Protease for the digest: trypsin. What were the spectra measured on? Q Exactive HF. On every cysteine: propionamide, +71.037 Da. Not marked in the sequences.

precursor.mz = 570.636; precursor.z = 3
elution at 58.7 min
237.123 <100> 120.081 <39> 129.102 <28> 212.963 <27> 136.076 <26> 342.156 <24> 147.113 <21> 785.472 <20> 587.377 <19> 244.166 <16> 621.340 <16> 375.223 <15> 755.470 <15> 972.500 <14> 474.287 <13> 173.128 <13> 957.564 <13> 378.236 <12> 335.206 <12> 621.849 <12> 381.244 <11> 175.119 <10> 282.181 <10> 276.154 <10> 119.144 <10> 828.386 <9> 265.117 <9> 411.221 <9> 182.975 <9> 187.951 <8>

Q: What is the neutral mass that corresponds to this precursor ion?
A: Neutral mass: 1708.886 Da; formula: (m/z − 1.00728) × 3.

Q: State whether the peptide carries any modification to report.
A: Nope.

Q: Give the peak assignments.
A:
mz,ion
120.081,Imm-F
129.102,y1-H2O
136.076,Imm-Y
147.113,y1
237.123,a2
265.117,b2
276.154,y2
282.181,internal PAL
342.156,internal GFH
375.223,y3
378.236,y7++
474.287,y4
587.377,y5
621.340,y11++
755.470,y7
957.564,y9

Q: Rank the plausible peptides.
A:
* TYGFHFTTPALVVEK (0.99)